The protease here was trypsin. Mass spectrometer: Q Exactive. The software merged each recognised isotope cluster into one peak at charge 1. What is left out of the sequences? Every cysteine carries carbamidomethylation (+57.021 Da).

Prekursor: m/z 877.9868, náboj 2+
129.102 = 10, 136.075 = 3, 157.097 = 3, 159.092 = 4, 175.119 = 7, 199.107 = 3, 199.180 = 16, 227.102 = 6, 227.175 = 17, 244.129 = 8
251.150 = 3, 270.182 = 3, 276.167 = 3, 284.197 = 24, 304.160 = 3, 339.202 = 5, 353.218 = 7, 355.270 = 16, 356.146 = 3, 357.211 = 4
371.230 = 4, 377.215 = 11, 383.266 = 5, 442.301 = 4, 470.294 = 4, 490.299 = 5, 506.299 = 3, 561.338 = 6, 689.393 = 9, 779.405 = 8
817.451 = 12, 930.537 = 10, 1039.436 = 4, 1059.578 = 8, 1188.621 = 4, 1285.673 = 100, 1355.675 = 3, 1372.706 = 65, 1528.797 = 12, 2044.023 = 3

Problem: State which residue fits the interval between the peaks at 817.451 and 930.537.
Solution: Between the peaks lies a gap of 113.086, matching leucine or isoleucine (L/I), for which the residue mass is 113.084.

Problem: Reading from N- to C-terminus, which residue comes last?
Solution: R, arginine.

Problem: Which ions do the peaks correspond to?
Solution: [(129.102, "internal GV-CO"), (157.097, "internal GV"), (175.119, "y(1)"), (199.107, "internal PE-CO"), (199.180, "a(2)"), (227.102, "internal PE"), (227.175, "b(2)"), (244.129, "internal GVS"), (270.182, "internal LGV"), (276.167, "y(2)"), (284.197, "b(3)"), (355.270, "a(4)"), (356.146, "internal PEE"), (357.211, "internal LGVS"), (377.215, "y(3)"), (383.266, "b(4)"), (442.301, "a(5)"), (470.294, "b(5)"), (490.299, "y(4)"), (561.338, "y(5)"), (689.393, "y(6)"), (817.451, "y(7)"), (930.537, "y(8)"), (1059.578, "y(9)"), (1188.621, "y(10)"), (1285.673, "y(11)"), (1355.675, "y(12)-NH3"), (1372.706, "y(12)"), (1528.797, "y(14)")]

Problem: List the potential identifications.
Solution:
1. LLGVSPEELQQALTTR [0.99]

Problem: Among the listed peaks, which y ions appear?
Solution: y1, y2, y3, y4, y5, y6, y7, y8, y9, y10, y11, y12 and y14.

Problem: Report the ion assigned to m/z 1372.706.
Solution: The signal at m/z 1372.706 corresponds to y(12), namely the last 12 residues (SPEELQQALTTR), charge 1+.